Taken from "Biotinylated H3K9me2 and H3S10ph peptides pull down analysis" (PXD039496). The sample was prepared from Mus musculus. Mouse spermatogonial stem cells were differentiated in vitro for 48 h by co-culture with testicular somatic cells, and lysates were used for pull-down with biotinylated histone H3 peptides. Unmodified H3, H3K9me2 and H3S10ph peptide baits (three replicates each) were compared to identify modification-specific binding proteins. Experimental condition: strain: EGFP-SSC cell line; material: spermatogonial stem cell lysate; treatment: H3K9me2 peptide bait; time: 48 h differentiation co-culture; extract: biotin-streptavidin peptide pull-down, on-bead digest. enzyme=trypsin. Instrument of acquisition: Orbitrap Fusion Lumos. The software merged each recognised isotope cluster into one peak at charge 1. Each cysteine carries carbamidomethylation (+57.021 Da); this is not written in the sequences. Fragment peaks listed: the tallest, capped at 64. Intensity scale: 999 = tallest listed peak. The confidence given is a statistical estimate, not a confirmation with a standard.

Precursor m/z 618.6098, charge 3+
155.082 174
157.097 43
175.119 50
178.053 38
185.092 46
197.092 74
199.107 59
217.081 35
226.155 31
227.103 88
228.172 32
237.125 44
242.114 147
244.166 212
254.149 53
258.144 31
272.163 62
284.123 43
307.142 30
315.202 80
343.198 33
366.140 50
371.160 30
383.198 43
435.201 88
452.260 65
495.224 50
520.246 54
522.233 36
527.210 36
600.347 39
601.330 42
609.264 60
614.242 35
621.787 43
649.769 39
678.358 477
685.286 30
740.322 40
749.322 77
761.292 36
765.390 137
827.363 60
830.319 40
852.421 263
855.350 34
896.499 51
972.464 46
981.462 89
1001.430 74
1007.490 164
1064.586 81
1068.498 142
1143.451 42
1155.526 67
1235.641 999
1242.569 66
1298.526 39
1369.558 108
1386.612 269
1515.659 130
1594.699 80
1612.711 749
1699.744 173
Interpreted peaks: 244.166 [y2], 315.202 [y3], 452.260 [y4], 678.358 [y6], 765.390 [y7], 383.198 [y7^2], 852.421 [y8], 981.462 [y9], 1068.498 [y10], 1155.526 [y11], 1242.569 [y12], 621.787 [y12^2], 1386.612 [y14], 1515.659 [y15], 1612.711 [y16], 1699.744 [y17], 155.082 [b2], 242.114 [b3], 226.155 [y2-H2O], 749.322 [y15-H2O^2], 1594.699 [y16-H2O], 855.350 [b10-H2O], 157.097 [internal-PS-CO], 185.092 [internal-PS], 199.107 [internal-PE-CO], 217.081 [internal-SE], 227.103 [internal-PE], 284.123 [internal-PEG], 371.160 [internal-SPEG], 435.201 [internal-PEHA]
Call: GPSPEGSSSSESSPEHAPK (secure, 99%)
Modifications: none
Elemental formula: C75H116N22O33
Precursor error: +0.0 ppm
From protein: Serine/arginine repetitive matrix protein 2 (Srrm2, Q8BTI8)
Location: 1602-1620
Species: Mus musculus
Neutral mass: 1852.808 Da
Order not fixed by the main ion series: G1-P2, G6-S7, P14-E15, P18-K19